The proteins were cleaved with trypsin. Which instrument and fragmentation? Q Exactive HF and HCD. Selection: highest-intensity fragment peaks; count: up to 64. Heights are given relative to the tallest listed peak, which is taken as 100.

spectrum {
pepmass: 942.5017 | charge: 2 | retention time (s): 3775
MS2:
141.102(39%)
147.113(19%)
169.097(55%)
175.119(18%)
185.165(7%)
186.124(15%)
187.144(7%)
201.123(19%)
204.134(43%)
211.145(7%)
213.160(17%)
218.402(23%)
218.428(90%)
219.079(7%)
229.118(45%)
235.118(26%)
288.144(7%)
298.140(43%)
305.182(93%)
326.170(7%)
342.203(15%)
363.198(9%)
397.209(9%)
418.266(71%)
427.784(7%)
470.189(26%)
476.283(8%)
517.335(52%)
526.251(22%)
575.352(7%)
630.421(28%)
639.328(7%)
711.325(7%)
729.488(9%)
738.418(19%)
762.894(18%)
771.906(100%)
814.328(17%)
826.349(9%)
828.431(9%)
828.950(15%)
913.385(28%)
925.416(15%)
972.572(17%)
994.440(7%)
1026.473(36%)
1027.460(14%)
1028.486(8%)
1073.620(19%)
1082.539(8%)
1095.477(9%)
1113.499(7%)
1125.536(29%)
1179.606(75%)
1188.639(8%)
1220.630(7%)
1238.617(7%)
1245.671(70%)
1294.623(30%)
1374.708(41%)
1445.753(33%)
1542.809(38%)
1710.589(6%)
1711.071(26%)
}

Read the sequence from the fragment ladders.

The precursor at m/z 942.5017, charge 2+, has a neutral mass of 1882.989 Da.

y series, reading in from the C-terminus, initial value water plus a proton (19.018):
y1 147.113: +128.095 = K
y2 204.134: +57.021 = G
y3 305.182: +101.048 = T
y4 418.266: +113.084 = L/I
y5 517.335: +99.069 = V
y6 630.421: +113.086 = L/I
y7 729.488: +99.067 = V
y9 972.572: +243.084 = a gap (could be D + Q, or E + N, or G + W, in either order)
y10 1073.620: +101.048 = T
y11 1188.639: +115.019 = D
y12 1245.671: +57.032 = G
y13 1374.708: +129.037 = E
y14 1445.753: +71.045 = A
y15 1542.809: +97.056 = P
Final y -> MH+: 341.19 = a stretch of undetermined residues

b ions read from the N-terminal end; the starting point is a proton (1.007):
b2 229.118: +228.111 = a gap (could be D + L/I, or E + V, or M + P, in either order)
b3 342.203: +113.085 = L/I
b ion 1026.473: +684.270 = a stretch of undetermined residues

Across the two ladders, b 1026.473 to the complement of y 972.572: 114.04 = N
Across the two ladders, b 1026.473 to the complement of y 729.488: 129.04 = E

The steps fix (228.111 Da)LPAEGDTNEVLVLTGK, where a mass stands for residues that they leave open. L stands for leucine or isoleucine, which have the same mass.

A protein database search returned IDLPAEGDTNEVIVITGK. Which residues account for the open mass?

228.111 Da is ID, whose residues add up to 228.111.
Whole peptide: calculated 1882.989 Da, measured 1882.989.

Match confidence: high, 99%
Peak assignments:
int(PA-28): 141.102
y1: 147.113
int(PA): 169.097
int(VI-28): 185.165
y2-18: 186.124
a2: 201.123
y2: 204.134
int(LP): 211.145
int(VI): 213.160
b2: 229.118
int(PAE): 298.140
y3: 305.182
int(DLP): 326.170
b3: 342.203
int(DLPA): 397.209
y4: 418.266
int(PAEGD): 470.189
y5: 517.335
y6: 630.421
y7: 729.488
y15-18^2+: 762.894
y15^2+: 771.906
y9: 972.572
b10: 1026.473
y10: 1073.620
y11: 1188.639
y12: 1245.671
y13: 1374.708
y14: 1445.753
y15: 1542.809